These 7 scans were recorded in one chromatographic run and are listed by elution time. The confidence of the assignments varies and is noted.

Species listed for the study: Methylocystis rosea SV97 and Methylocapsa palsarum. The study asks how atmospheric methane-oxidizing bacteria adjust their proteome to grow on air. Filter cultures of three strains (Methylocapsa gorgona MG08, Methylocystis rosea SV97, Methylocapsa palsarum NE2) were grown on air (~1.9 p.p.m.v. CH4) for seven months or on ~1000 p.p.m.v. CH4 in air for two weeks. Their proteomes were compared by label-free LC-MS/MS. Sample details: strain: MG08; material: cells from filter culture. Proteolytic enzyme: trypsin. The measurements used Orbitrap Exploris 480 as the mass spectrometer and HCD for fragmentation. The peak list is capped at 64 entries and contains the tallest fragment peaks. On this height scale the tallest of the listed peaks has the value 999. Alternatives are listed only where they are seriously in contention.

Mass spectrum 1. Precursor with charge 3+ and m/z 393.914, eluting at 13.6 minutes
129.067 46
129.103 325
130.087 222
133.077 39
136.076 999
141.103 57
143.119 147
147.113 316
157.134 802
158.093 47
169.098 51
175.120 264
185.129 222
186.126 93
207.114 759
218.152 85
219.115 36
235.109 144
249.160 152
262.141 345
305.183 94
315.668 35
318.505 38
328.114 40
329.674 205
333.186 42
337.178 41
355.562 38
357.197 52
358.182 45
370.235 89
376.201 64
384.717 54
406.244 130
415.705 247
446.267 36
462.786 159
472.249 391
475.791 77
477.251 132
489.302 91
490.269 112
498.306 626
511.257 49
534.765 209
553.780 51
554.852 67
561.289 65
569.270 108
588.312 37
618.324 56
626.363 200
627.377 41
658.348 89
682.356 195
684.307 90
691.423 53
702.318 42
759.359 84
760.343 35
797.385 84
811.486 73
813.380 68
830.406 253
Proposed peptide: ALALK[Carbamidomethyl]HALSAK
Conf.: likely
Close rivals: none found
Observed mass: 1178.720 Da
Explained peaks: y(1)-H2O+ at 129.103; y(1)-NH3+ at 130.087; y(1)+ at 147.113; a(2)+ at 157.134; b(2)+ at 185.129; y(2)+ at 218.152; y(3)+ at 305.183; y(10)+++ at 370.235; y(7)++ at 406.244; y(8)++ at 462.786; y(5)+ at 489.302; y(9)++ at 498.306; y(10)++ at 554.852; y(6)+ at 626.363; b(6)+ at 691.423; y(7)+ at 811.486

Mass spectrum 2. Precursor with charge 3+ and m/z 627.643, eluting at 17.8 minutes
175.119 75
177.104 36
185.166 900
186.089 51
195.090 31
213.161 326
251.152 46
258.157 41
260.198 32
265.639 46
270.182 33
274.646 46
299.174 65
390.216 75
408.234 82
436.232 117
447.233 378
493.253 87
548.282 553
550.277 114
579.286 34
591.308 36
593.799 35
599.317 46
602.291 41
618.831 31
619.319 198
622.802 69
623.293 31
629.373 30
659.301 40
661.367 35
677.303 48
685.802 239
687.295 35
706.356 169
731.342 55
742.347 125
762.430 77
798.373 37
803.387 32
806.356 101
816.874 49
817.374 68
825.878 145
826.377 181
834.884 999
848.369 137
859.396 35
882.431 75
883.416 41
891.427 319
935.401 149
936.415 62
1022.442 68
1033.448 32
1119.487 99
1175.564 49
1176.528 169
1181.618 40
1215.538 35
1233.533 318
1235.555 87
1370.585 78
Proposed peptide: VLGQLHGGPSS[Dehydrated]C[Carbamidomethyl]SATGTNR
Conf.: likely
Close rivals: VLGQLHGGPSSC[Carbamidomethyl]S[Dehydrated]ATGTNR (unlikely)
Observed mass: 1879.907 Da
Explained peaks (first sequence): y(1)+ at 175.119; a(2)+ at 185.166; internal-GQ at 186.089; internal-HG at 195.090; b(2)+ at 213.161; internal-LH at 251.152; y(5)-H2O++ at 265.639; b(3)+ at 270.182; y(5)++ at 274.646; internal-LGQ at 299.174; y(3)+ at 390.216; internal-GQLH at 436.232; y(4)+ at 447.233; y(5)+ at 548.282; b(12)-H2O++ at 579.286; y(6)-NH3+ at 602.291; y(6)+ at 619.319; b(13)-H2O++ at 622.802; b(13)-NH3++ at 623.293; y(14)++ at 685.802; y(7)+ at 706.356; y(15)++ at 742.347; b(8)+ at 762.430; y(16)++ at 806.356; y(17)-H2O++ at 825.878; y(17)-NH3++ at 826.377; y(17)++ at 834.884; y(8)-H2O+ at 848.369; y(18)-H2O++ at 882.431; y(18)++ at 891.427; y(9)+ at 935.401; y(10)+ at 1022.442; y(11)+ at 1119.487; b(12)+ at 1175.564; y(12)+ at 1176.528; y(13)-H2O+ at 1215.538; y(13)+ at 1233.533; y(14)+ at 1370.585

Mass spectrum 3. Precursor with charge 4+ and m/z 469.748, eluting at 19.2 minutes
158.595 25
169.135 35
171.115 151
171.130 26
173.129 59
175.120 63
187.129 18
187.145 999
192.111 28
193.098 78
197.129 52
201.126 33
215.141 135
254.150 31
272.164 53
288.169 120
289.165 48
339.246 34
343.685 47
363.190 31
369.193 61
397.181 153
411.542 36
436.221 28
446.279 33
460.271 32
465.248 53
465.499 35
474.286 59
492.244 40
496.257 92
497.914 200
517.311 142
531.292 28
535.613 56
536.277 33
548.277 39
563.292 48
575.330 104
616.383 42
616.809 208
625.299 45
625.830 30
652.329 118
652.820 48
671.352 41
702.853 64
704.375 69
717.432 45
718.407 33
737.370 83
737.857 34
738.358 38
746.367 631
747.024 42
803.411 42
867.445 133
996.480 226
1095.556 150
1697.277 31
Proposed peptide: GITISTAHVEYETK[Carbamidomethyl]NR
Conf.: probable
Close rivals: none found
Backbone bonds with an ion: 14 of 15 | Observed mass: 1874.963 Da
Explained peaks: b(2)+ at 171.115; internal-IS-CO at 173.129; y(1)+ at 175.120; internal-IT-CO at 187.145; internal-IT-H2O at 197.129; internal-IS at 201.126; internal-IT at 215.141; b(3)-H2O+ at 254.150; b(3)+ at 272.164; y(4)++ at 288.169; y(2)+ at 289.165; y(5)-H2O++ at 343.685; y(9)+++ at 411.542; precursor-H2O++++ at 465.248; precursor-H2O++++ M+1 at 465.499; y(3)+ at 474.286; y(12)+++ at 497.914; y(13)+++ at 535.613; y(8)++ at 548.277; y(4)+ at 575.330; y(9)++ at 616.809; y(10)++ at 652.329; y(11)++ at 702.853; y(5)+ at 704.375; y(12)-H2O++ at 737.370; y(12)-NH3++ at 737.857; y(12)-NH3++ M+1 at 738.358; y(12)++ at 746.367; y(6)+ at 867.445; y(7)+ at 996.480; y(8)+ at 1095.556

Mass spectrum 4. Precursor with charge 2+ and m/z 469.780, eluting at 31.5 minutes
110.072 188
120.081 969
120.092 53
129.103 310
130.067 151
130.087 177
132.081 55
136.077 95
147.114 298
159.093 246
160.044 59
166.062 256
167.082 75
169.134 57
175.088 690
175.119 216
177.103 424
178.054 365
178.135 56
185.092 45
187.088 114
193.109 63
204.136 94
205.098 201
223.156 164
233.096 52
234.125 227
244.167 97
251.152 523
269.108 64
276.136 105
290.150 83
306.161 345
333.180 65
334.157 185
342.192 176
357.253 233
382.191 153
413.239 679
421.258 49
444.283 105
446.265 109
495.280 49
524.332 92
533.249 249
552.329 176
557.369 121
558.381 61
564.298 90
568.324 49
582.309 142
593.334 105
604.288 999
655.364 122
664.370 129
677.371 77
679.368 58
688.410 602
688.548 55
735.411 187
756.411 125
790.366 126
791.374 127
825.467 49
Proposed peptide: LHMLSPLK
Conf.: confident
Close rivals: none found
Backbone bonds with an ion: 7 of 7 | Observed mass: 937.545 Da | Peptide ends: one end was not made by the enzyme
Explained peaks: H immonium at 110.072; y(1)-H2O+ at 129.103; y(1)-NH3+ at 130.087; y(1)+ at 147.114; a(2)+ at 223.156; b(2)+ at 251.152; y(3)+ at 357.253; b(3)+ at 382.191; y(7)++ at 413.239; y(4)+ at 444.283; b(4)+ at 495.280; y(5)+ at 557.369; b(5)-H2O+ at 564.298; b(5)+ at 582.309; b(6)+ at 679.368; y(6)+ at 688.410; y(7)+ at 825.467

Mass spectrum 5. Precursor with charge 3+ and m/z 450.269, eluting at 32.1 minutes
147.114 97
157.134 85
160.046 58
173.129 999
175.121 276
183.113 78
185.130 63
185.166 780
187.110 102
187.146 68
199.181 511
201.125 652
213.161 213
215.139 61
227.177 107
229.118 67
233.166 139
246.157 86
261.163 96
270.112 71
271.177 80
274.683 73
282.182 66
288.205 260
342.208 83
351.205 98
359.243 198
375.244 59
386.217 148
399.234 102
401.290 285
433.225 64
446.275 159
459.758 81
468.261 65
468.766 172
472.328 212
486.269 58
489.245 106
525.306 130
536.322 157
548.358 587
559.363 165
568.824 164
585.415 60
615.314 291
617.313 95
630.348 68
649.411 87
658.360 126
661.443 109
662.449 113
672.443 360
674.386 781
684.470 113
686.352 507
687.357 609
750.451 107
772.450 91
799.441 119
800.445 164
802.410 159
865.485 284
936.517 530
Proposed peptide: LVSLADTIK[Carbamidomethyl]GFK
Conf.: likely
Close rivals: LVSLADTIKGFK[Carbamidomethyl] (unlikely)
Observed mass: 1347.785 Da
Explained peaks (first sequence): y(1)+ at 147.114; a(2)+ at 185.166; b(2)+ at 213.161; b(3)-H2O+ at 282.182; y(3)+ at 351.205; y(8)-H2O++ at 459.758; y(8)++ at 468.766; y(9)++ at 525.306; y(4)+ at 536.322; y(10)++ at 568.824; y(5)+ at 649.411; y(6)+ at 750.451; y(7)+ at 865.485; y(8)+ at 936.517

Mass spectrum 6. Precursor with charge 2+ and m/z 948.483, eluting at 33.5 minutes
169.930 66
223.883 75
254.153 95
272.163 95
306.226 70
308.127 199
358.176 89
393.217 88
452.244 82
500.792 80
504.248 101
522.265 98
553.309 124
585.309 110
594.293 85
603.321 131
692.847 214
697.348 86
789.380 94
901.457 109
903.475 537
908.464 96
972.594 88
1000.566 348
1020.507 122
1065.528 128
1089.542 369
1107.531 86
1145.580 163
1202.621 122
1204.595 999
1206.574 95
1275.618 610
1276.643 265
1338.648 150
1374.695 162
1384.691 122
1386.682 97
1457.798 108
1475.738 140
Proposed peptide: SYGLTVAPSPSELGATM[Oxidation]AK
Conf.: probable
Close rivals: none found
Backbone bonds with an ion: 8 of 18 | Observed mass: 1894.951 Da
Explained peaks: internal-GLT-H2O at 254.153; internal-GLT at 272.163; b(3)+ at 308.127; b(5)-H2O+ at 504.248; b(5)+ at 522.265; y(6)+ at 594.293; b(6)-H2O+ at 603.321; y(10)+ at 1020.507; y(11)-H2O+ at 1089.542; y(11)+ at 1107.531; y(12)+ at 1204.595; y(13)+ at 1275.618; y(14)+ at 1374.695; y(15)+ at 1475.738

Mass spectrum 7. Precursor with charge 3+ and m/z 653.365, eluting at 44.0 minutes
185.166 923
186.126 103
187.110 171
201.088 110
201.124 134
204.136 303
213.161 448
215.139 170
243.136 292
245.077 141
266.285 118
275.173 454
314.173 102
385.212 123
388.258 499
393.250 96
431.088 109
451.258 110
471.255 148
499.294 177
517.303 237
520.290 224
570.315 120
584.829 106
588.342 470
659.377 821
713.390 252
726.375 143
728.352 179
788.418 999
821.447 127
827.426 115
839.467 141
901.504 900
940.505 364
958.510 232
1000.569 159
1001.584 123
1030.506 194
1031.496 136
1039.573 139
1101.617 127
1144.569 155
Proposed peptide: unidentified
Observed mass: 1957.073 Da